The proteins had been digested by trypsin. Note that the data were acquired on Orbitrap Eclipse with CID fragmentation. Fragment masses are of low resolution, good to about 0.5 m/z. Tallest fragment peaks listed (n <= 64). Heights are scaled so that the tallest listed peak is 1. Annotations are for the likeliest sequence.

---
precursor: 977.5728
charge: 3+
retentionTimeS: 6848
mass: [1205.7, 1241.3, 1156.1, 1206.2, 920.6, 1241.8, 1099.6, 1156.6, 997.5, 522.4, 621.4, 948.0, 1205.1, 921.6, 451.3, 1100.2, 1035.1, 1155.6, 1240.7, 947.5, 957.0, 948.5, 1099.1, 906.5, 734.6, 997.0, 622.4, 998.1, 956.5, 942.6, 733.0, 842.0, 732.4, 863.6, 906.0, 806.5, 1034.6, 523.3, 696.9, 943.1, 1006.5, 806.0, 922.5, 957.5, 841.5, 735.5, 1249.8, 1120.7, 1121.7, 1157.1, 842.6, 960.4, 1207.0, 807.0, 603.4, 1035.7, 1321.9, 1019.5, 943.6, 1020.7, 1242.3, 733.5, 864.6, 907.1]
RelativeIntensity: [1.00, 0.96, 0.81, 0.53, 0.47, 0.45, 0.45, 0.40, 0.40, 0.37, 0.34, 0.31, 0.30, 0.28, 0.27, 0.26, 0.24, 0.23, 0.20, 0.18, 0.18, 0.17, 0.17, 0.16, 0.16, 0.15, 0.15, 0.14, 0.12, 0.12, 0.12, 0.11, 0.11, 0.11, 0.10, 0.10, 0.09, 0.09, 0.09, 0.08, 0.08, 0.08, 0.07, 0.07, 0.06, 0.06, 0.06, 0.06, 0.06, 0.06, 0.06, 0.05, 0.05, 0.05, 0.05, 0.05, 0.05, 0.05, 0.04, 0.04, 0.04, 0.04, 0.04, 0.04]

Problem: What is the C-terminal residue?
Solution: Lysine (K).

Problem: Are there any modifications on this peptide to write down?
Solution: Reportable modification: yes; a TMTpro tag on the N-terminus, a TMTpro tag on K1 and a TMTpro tag on K20.

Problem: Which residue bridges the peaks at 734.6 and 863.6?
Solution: The distance between the peaks is 129.0, which fits the residue mass of glutamate (E), 129.0.

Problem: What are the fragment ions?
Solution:
y1 +K(tmtpro): 451.3
y2 +A: 522.4
y3 +V: 621.4
y4 +I: 734.6
y5 +E: 863.6
y6 +G: 920.6
y7 +V: 1019.5
y8 +T: 1120.7
y9 +E: 1249.8
b7: 1321.9
b8^2 +A: 696.9
b9^2 +A: 732.4
b11^2 +FA: 842.0
b12^2 +E: 906.0
b13^2 +T: 957.0
b15^2 +VG: 1034.6
b16^2 +E: 1099.1
b17^2 +I: 1156.1
b18^2 +V: 1205.7
b19^2 +A: 1240.7
y3-H2O: 603.4
b14-H2O^2: 997.0
y16^2 or b13-H2O^2: 947.5
y2 M+1: 523.3
y3 M+1: 622.4
y4 M+1: 735.5
y5 M+1: 864.6
y6 M+1: 921.6

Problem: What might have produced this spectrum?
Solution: (tmtpro)-K(tmtpro)DADAVLAAFAETVGEIVAK(tmtpro)
Probability correct: 99%